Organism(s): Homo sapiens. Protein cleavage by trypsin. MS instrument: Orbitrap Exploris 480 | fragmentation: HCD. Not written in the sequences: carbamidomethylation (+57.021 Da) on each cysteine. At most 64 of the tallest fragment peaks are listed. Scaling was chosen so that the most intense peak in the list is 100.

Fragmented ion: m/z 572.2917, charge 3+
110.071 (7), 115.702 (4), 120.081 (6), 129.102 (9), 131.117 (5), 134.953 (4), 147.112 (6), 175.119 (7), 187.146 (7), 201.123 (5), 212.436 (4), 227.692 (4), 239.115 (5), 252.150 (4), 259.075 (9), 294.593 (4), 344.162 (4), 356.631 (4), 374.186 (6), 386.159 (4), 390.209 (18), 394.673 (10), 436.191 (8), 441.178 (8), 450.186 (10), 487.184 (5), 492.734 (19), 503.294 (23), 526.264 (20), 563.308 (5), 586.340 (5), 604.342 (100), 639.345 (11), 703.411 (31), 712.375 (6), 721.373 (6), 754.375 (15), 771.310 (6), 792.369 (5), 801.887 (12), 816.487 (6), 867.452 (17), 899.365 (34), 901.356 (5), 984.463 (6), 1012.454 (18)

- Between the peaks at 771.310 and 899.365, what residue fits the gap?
  The two peaks differ by 128.055; this matches glutamine (Q), residue mass 128.059.

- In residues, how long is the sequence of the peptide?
  Number of residues: 15.

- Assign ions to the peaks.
  175.12 y1; 390.21 y3; 503.29 y4; 252.15 y4(2+); 604.34 y5; 703.41 y6; 816.49 y7; 721.37 y13(2+); 771.31 b7; 386.16 b7(2+); 899.37 b8; 450.19 b8(2+); 1012.45 b9; 712.38 y13-H2O(2+); 441.18 b8-H2O(2+); 984.46 a9; 201.12 internal VT; 110.07 H immonium

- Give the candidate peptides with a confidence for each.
  LCTDHGSQLVTITNR
Confidence: high
Not ruled out: none in contention